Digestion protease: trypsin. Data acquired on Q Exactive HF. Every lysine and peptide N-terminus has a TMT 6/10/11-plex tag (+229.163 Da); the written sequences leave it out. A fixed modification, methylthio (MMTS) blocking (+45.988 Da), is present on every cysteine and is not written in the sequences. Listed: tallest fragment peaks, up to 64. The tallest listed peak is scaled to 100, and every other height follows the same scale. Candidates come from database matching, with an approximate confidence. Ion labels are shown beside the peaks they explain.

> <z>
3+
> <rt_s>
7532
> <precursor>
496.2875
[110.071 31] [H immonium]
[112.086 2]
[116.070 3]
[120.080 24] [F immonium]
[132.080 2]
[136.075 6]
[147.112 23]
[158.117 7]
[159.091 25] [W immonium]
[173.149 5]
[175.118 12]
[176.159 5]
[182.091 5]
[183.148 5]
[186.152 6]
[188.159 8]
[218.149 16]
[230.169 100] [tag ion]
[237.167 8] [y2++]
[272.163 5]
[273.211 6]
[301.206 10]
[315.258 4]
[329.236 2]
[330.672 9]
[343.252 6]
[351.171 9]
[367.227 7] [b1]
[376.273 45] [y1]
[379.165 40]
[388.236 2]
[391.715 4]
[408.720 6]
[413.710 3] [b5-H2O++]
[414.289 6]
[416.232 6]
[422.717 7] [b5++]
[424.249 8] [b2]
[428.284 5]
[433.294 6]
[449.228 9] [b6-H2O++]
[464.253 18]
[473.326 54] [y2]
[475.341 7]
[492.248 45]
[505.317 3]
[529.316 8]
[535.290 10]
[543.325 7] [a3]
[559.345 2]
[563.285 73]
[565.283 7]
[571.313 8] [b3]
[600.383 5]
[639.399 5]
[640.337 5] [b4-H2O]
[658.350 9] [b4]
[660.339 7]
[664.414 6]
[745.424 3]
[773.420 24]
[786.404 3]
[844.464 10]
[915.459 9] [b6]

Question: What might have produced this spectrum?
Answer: HGFSWAVPK - 99%

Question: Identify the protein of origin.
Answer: Rho GTPase-activating protein 7 (Dlc1, Q9R0Z9, Mus musculus), residues 616 to 624 (other genes whose proteins hold it: 1).

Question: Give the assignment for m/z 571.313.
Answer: The m/z 571.313 peak is b3, meaning the first 3 residues (HGF), charge 1+.